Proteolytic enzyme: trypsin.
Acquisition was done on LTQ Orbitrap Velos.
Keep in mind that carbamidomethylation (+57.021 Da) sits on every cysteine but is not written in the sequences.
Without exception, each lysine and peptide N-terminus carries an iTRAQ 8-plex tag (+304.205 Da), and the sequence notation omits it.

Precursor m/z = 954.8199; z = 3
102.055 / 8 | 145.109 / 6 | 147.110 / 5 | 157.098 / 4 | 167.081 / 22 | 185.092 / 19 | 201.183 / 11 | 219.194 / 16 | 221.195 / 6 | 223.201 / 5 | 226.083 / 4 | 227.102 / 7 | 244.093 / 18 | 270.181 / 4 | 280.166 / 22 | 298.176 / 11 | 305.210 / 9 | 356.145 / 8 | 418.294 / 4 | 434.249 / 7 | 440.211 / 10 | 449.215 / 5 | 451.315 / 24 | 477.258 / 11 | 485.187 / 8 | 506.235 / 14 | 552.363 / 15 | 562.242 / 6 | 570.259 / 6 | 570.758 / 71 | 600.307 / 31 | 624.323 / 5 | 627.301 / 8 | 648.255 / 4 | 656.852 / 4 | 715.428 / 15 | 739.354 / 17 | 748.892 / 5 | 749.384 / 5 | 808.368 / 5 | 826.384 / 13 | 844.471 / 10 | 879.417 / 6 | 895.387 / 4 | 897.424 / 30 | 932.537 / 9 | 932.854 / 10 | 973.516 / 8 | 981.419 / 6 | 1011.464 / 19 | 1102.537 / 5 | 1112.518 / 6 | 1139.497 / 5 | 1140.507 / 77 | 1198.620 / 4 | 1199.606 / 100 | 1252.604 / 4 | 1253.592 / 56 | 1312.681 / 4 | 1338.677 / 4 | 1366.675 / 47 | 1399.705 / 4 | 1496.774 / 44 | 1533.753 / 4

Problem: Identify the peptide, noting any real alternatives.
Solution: GDFDSANELLPSIPEEEYTK
Match probability: 0.99

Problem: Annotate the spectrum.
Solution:
102.055: E immonium
157.098: int(PS-CO)
167.081: int(PS-H2O)
185.092: int(PS)
226.083: int(NE-H2O)
227.102: int(PE)
244.093: int(NE)
280.166: int(LPS-H2O)
298.176: int(LPS)
305.210: intact tag
356.145: int(PEE)
451.315: y1
477.258: b2
485.187: int(PEEE)
552.363: y2
600.307: y7 2+
624.323: b3
656.852: y8 2+
715.428: y3
739.354: b4
748.892: y10 2+
808.368: b5-H2O
826.384: b5
844.471: y4
879.417: b6-H2O
897.424: b6
973.516: y5
1011.464: b7
1112.518: a8
1140.507: b8
1199.606: y7
1253.592: b9
1312.681: y8
1338.677: a10
1366.675: b10
1399.705: y9
1496.774: y10

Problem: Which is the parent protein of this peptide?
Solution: Coatomer subunit beta' (COPbeta2, B7FZS9), residues 613 to 632.

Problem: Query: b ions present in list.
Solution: b2, b3, b4, b5, b6, b7, b8, b9 and b10.